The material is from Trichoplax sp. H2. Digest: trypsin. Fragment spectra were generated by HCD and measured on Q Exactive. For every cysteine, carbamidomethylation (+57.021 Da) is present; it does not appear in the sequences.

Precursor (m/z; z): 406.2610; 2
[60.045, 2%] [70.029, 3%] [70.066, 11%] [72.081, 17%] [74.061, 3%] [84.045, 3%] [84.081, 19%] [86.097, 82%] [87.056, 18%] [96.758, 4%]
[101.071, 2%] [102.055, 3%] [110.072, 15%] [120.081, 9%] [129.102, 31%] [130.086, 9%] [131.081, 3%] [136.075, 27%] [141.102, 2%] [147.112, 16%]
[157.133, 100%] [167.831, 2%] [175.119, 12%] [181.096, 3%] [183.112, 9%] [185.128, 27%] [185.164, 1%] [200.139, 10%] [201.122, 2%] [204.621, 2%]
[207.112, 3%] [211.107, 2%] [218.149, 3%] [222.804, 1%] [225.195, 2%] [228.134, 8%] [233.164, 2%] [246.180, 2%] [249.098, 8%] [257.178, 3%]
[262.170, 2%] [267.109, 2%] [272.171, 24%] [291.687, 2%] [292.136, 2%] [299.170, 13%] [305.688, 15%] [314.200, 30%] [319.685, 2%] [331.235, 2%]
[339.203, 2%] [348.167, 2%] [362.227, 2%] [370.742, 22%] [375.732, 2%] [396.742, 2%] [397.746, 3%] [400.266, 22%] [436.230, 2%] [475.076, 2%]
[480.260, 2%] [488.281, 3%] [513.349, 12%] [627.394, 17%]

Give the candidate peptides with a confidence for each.
- ALNLKPR (almost certain)

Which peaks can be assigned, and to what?
70.066 = imm P, 84.081 = imm K-17, 86.097 = imm L/I, 87.056 = imm N, 157.133 = a2, 175.119 = y1, 185.128 = b2, 200.139 = int. LN-28, 228.134 = int. LN, 257.178 = y4^2+, 272.171 = y2, 299.170 = b3, 305.688 = y5-17^2+, 314.200 = y5^2+, 362.227 = y6-17^2+, 370.742 = y6^2+, 397.746 = p-17^2+, 400.266 = y3, 513.349 = y4, 627.394 = y5

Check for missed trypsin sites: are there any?
None.

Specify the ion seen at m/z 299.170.
The identity of the m/z 299.170 peak is b3: the first 3 residues (ALN), charge 1+.

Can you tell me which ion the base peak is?
The annotation at m/z 157.133 is a2, which stands for the first 2 residues (AL), charge 1+, minus CO.